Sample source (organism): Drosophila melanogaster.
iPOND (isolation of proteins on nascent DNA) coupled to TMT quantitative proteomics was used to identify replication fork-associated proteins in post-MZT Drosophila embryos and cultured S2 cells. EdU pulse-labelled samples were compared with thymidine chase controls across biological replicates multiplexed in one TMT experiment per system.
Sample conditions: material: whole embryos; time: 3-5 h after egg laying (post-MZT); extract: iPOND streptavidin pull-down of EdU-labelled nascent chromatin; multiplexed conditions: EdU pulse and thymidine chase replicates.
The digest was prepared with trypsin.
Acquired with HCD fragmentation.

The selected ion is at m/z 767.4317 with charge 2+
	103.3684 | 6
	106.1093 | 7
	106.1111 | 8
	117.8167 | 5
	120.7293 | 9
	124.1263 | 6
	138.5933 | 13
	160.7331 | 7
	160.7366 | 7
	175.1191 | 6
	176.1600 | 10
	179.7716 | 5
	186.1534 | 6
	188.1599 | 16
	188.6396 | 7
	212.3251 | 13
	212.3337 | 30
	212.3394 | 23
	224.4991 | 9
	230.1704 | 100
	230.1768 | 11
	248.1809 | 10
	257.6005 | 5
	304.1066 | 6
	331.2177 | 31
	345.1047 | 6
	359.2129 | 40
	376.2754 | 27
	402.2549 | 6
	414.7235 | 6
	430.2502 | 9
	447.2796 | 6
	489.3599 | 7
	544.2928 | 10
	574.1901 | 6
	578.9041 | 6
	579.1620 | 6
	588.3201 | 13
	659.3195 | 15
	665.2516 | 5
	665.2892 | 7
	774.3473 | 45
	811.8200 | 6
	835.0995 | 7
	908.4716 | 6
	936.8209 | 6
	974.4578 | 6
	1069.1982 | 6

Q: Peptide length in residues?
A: 10 residues long.

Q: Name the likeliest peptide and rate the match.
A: (+229.16)-EANDDLSALK(+229.16)
P(correct): 99%

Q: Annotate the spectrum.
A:
  230.1704 cleaved tag
  331.2177 a1
  345.1047 NDD internal
  359.2129 b1
  376.2754 y1
  402.2549 a2
  430.2502 b2
  489.3599 y2
  544.2928 b3
  659.3195 b4
  774.3473 b5
  974.4578 b7